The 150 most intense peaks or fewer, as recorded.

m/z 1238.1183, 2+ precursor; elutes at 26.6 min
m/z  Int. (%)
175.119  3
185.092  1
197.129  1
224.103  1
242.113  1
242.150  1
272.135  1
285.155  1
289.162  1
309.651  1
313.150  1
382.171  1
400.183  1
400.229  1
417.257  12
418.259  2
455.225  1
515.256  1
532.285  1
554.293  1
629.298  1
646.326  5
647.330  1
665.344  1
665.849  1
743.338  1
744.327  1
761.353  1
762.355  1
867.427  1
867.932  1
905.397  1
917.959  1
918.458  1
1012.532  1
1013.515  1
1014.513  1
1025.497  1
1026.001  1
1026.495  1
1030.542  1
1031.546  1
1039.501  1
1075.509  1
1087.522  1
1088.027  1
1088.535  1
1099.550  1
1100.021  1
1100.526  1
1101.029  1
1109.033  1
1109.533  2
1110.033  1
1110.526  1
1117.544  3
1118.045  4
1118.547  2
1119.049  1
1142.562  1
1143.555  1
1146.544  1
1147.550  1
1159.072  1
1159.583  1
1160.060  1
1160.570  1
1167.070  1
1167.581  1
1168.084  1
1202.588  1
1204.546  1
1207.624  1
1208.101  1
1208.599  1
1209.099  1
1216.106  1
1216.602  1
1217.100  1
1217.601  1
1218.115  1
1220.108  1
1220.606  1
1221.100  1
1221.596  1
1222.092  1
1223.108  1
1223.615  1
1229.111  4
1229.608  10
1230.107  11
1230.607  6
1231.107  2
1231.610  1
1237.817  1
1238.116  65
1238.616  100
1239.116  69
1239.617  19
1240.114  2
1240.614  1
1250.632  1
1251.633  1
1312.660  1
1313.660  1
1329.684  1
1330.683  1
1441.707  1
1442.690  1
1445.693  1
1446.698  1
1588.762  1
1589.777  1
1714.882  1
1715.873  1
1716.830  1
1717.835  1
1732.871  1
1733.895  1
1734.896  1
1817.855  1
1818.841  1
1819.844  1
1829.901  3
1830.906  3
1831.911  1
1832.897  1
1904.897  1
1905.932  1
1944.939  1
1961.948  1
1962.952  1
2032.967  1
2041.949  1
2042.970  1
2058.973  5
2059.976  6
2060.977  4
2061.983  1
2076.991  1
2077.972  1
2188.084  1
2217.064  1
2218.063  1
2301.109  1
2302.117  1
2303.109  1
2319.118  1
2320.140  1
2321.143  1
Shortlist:
1. AAVPSGASTGAFEAVELRDNDKNR, 99%
Modified residues: none; Formula: C103H167N33O38; Explained intensity: 93%
Fragment matches: y1 (175.119); int PS (185.092); int VP (197.129); int PSG-18 (224.103); int PSG (242.113); b3 (242.150); y2-17 (272.135); y2 (289.162); int PSGA (313.150); int PSGAS (400.183); y3-17 (400.229); y3 (417.257); y3 13C (418.259); y4-17 (515.256); y4 (532.285); b7 (554.293); y5-17 (629.298); y5 (646.326); y5 13C (647.330); y6-18 (743.338); y6-17 (744.327); y6 (761.353); y6 13C (762.355); y15^2+ (867.427); y15^2+ 13C (867.932); y16^2+ (917.959); y16^2+ 13C (918.458); y8-18 (1012.532); y8-17 (1013.515); y8-17 13C (1014.513); y19^2+ (1025.497); y19^2+ 13C (1026.001); y19^2+ 13C2 (1026.495); y8 (1030.542); y8 13C (1031.546); y21-17^2+ (1109.033); y21-17^2+ 13C (1109.533); y21-17^2+ 13C2 (1110.033); y21-17^2+ 13C3 (1110.526); y21^2+ (1117.544); y21^2+ 13C (1118.045); a13 (1118.547); y9-17 (1142.562); y9-17 13C (1143.555); b13 (1146.544); b13 13C (1147.550); y22^2+ (1167.070); y22^2+ 13C (1167.581); y22^2+ 13C2 (1168.084); y23^2+ (1202.588); precursor-18^2+ (1229.111); precursor-17^2+ (1229.608); precursor-17^2+ 13C (1230.107); precursor-17^2+ 13C2 (1230.607); precursor-17^2+ 13C3 (1231.107); precursor^2+ (1238.116); precursor^2+ 13C (1238.616); precursor^2+ 13C2 (1239.116); precursor^2+ 13C3 (1239.617); y11-17 (1312.660); y11-17 13C (1313.660); y11 (1329.684); y11 13C (1330.683); y12-17 (1441.707); b16 (1445.693); b16 13C (1446.698); y13-17 (1588.762); y13-17 13C (1589.777); b18 (1714.882); b18 13C (1715.873); y15-17 (1716.830); y15-17 13C (1717.835); b19 (1829.901); b19 13C (1830.906); b19 13C2 (1831.911); y17-17 (1904.897); y19-17 (2032.967); b21-17 (2041.949); b21 (2058.973); b21 13C (2059.976); b21 13C2 (2060.977); b21 13C3 (2061.983); y21-17 (2217.064); y21-17 13C (2218.063); b23 (2301.109); b23 13C (2302.117); b23 13C2 (2303.109)

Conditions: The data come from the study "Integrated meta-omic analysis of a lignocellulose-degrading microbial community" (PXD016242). The sample: organism: SEM1b microbial consortium (Ruminiclostridium thermocellum, Coprothermobacter proteolyticus, Methanothermobacter thermautotrophicus and others); material: cells from culture; medium: spruce cellulose medium; time: 23 h. For digestion, trypsin was used. MS instrument: Q Exactive | fragmentation: HCD.